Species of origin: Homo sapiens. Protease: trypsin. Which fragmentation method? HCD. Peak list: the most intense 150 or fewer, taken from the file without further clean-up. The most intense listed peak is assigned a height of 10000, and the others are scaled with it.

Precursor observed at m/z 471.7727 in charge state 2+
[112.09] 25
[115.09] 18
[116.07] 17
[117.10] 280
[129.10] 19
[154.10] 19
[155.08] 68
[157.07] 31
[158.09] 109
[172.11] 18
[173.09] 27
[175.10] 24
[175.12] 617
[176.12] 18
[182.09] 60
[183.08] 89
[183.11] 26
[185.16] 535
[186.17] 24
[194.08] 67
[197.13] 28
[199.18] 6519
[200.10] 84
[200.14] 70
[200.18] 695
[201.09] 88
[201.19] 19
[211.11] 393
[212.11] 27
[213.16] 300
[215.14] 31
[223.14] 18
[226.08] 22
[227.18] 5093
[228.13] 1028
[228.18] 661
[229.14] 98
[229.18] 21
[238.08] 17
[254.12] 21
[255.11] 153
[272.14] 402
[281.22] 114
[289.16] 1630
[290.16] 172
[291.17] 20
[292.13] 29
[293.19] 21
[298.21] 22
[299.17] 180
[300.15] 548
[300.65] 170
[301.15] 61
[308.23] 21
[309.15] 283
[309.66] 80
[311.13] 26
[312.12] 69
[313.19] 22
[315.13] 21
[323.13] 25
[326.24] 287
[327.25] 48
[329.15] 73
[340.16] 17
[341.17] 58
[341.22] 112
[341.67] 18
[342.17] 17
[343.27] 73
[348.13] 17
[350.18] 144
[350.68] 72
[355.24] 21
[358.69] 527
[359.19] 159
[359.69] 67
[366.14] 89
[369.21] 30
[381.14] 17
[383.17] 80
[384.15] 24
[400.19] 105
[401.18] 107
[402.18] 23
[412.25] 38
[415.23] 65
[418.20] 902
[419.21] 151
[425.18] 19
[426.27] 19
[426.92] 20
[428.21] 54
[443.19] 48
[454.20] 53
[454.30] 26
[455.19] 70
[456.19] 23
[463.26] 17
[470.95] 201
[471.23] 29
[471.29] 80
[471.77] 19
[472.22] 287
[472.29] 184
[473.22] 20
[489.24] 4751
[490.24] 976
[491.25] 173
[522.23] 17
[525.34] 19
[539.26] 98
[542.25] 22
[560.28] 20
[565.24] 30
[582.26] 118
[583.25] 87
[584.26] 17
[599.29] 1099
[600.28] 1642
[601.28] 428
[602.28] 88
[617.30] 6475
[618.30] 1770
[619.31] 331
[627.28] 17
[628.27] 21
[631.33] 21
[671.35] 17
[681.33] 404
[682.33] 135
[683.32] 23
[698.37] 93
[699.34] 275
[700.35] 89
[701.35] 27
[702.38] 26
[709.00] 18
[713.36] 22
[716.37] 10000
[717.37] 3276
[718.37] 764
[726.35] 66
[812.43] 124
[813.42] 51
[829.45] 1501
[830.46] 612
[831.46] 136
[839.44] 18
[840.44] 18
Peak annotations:
- 112.09: imm. R-NH3
- 158.09: y1-NH3
- 172.11: int. QA-CO
- 173.09: int. AE-CO
- 175.12: y1
- 176.12: y1 isotope
- 183.08: int. AE-H2O
- 185.16: int. LV-CO
- 186.17: int. LV-CO isotope
- 199.18: a2
- 200.10: int. QA
- 200.14: int. VQ-CO
- 200.18: a2 isotope
- 201.09: int. AE
- 201.19: a2 2nd isotope
- 213.16: int. LV
- 227.18: b2
- 228.13: int. VQ
- 228.18: b2 isotope
- 229.14: int. VQ isotope
- 229.18: b2 2nd isotope
- 272.14: y2-NH3
- 289.16: y2
- 290.16: y2 isotope
- 291.17: y2 2nd isotope
- 299.17: int. VQA
- 300.15: y5-H2O 2+
- 300.65: y5-H2O 2+ isotope
- 301.15: y5-H2O 2+ 2nd isotope
- 308.23: b3-H2O
- 309.15: y5 2+
- 309.66: y5 2+ isotope
- 311.13: int. QAE-H2O
- 315.13: int. AEN
- 326.24: b3
- 327.25: b3 isotope
- 329.15: int. QAE
- 341.22: int. LVQ
- 350.18: y6-NH3 2+
- 350.68: y6-NH3 2+ isotope
- 358.69: y6 2+
- 359.19: y6 2+ isotope
- 359.69: y6 2+ 2nd isotope
- 400.19: y3-H2O
- 401.18: y3-NH3
- 402.18: y3-NH3 isotope
- 415.23: y7 2+
- 418.20: y3
- 419.21: y3 isotope
- 428.21: int. VQAE
- 443.19: int. QAEN
- 454.30: b4
- 463.26: parent-NH3 2+
- 471.23: y4-H2O
- 471.77: parent 2+
- 489.24: y4
- 490.24: y4 isotope
- 491.25: y4 2nd isotope
- 525.34: b5
- 599.29: y5-H2O
- 600.28: y5-NH3
- 601.28: y5-NH3 isotope
- 602.28: y5-NH3 2nd isotope
- 617.30: y5
- 618.30: y5 isotope
- 619.31: y5 2nd isotope
- 698.37: y6-H2O
- 699.34: y6-NH3
- 700.35: y6-NH3 isotope
- 701.35: y6-NH3 2nd isotope
- 716.37: y6
- 717.37: y6 isotope
- 718.37: y6 2nd isotope
- 812.43: y7-NH3
- 829.45: y7
- 830.46: y7 isotope
- 831.46: y7 2nd isotope
Rank 1: LLVQAENR
ID confidence: 0.99
PTMs: none; Monoisotopic mass: 941.5294 Da; Mass error: +1.5 ppm; Share of listed intensity explained: 93%; Bond coverage: 7 of 7; From protein: Coiled-coil domain-containing protein 121 (CCDC121, Q6ZUS5); Residues: 30-37; Taxon: Homo sapiens; Observed mass: 941.531 Da